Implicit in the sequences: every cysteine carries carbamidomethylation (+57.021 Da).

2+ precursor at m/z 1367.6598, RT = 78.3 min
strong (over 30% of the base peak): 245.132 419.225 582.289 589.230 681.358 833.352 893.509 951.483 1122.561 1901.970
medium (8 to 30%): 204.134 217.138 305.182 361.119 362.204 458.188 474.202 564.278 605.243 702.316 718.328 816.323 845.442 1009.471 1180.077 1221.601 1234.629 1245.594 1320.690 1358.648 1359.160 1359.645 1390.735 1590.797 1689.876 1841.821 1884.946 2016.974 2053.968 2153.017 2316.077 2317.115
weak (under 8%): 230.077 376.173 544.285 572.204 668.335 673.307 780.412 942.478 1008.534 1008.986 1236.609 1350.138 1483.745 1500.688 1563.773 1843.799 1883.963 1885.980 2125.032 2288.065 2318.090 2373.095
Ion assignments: 204.134 y2+; 305.182 y3+; 362.204 y4+; 419.225 y5+; 582.289 y6+; 681.358 y7+; 893.509 y9+; 1008.534 y10+; 1234.629 y12+; 1390.735 y13+; 1590.797 y15+; 1689.876 y16+; 845.442 y16++; 1901.970 y18+; 951.483 y18++; 2016.974 y19+; 1008.986 y19++; 1122.561 y21++; 1180.077 y22++; 1245.594 y23++; 245.132 b2+; 376.173 b3+; 605.243 b5+; 718.328 b6+; 833.352 b7+; 1500.688 b13+; 1841.821 b16+; 2053.968 b18+; 2153.017 b19+; 2316.077 b20+; 2373.095 b21+; 564.278 y6-H2O+; 1883.963 y18-H2O+; 1884.946 y18-NH3+; 942.478 y18-H2O++; 816.323 b7-NH3+; 217.138 a2+; 2125.032 a19+; 1358.648 parent-H2O++; 1359.160 parent-NH3++; 230.077 internal N[Deamidated]N; 361.119 internal MN[Deamidated]N; 458.188 internal N[Deamidated]NLD; 474.202 internal LMN[Deamidated]N; 668.335 internal PDVAER
Rank 1: MLMN[Deamidated]NLDPDVAERPEDLVVYGGTGK
Confidence: 95%
PTMs: deamidation on N4; Elemental formula: C117H188N30O41S2; Theoretical neutral mass: 2733.2990 Da; Explained intensity: 86%; Bonds covered: 18 of 24; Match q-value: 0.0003; Protein match: Urocanate hydratase (hutU, Q1D4A7); Protein's organism: Myxococcus xanthus; Measured neutral mass: 2733.305 Da

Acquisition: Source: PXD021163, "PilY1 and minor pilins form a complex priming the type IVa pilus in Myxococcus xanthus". The sample was prepared from Myxococcus xanthus DK 1622. Conditions of this sample: strain: DK1622 derivative. Digestion was done with trypsin. Acquisition instrument: Q Exactive.